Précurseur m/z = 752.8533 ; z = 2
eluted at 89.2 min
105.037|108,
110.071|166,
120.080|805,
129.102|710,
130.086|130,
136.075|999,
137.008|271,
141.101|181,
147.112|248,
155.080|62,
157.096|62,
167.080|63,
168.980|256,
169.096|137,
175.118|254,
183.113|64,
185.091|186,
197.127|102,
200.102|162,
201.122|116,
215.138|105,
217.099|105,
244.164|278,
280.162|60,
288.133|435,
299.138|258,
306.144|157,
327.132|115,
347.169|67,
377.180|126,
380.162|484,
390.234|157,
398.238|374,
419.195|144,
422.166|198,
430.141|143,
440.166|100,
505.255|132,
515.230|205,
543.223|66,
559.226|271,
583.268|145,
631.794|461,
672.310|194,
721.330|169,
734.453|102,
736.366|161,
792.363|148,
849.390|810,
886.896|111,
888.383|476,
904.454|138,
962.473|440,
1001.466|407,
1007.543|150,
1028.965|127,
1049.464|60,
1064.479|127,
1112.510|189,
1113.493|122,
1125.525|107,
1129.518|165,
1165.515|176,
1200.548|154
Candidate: LCYYIGATDDAATK
Est. probability: 99%
Modified residues: none | Theoretical neutral mass: 1503.6915 Da | Intensity explained: 36% | Precursor neutral mass: 1503.692 Da | Order taken from the database: L1-C2, T8-D9, A11-T13
Peak assignments:
105.037|108 [unassigned],
110.071|166 [unassigned],
120.080|805 [unassigned],
129.102|710 [y1-H2O],
130.086|130 [y1-NH3],
136.075|999 [Imm-Y],
137.008|271 [unassigned],
141.101|181 [unassigned],
147.112|248 [y1],
155.080|62 [unassigned],
157.096|62 [unassigned],
167.080|63 [unassigned],
168.980|256 [unassigned],
169.096|137 [unassigned],
175.118|254 [unassigned],
183.113|64 [unassigned],
185.091|186 [unassigned],
197.127|102 [unassigned],
200.102|162 [unassigned],
201.122|116 [unassigned],
215.138|105 [unassigned],
217.099|105 [b2],
244.164|278 [unassigned],
280.162|60 [unassigned],
288.133|435 [unassigned],
299.138|258 [unassigned],
306.144|157 [unassigned],
327.132|115 [unassigned],
347.169|67 [unassigned],
377.180|126 [unassigned],
380.162|484 [b3],
390.234|157 [y4],
398.238|374 [unassigned],
419.195|144 [unassigned],
422.166|198 [unassigned],
430.141|143 [int(CYY)],
440.166|100 [unassigned],
505.255|132 [y5],
515.230|205 [a4],
543.223|66 [b4],
559.226|271 [unassigned],
583.268|145 [unassigned],
631.794|461 [unassigned],
672.310|194 [unassigned],
721.330|169 [y7],
734.453|102 [unassigned],
736.366|161 [unassigned],
792.363|148 [y8],
849.390|810 [y9],
886.896|111 [unassigned],
888.383|476 [unassigned],
904.454|138 [unassigned],
962.473|440 [y10],
1001.466|407 [unassigned],
1007.543|150 [unassigned],
1028.965|127 [unassigned],
1049.464|60 [unassigned],
1064.479|127 [unassigned],
1112.510|189 [unassigned],
1113.493|122 [unassigned],
1125.525|107 [y11],
1129.518|165 [unassigned],
1165.515|176 [unassigned],
1200.548|154 [unassigned]

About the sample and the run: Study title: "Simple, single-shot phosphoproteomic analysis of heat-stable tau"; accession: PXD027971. The study covers Macaca mulatta and Rattus norvegicus. Sample details: material: dorsolateral prefrontal cortex; time: 15.5 years of age; age group: young; extract: heat-stable fraction, total lysate (unenriched). Enzyme: trypsin. Instrument | Q Exactive.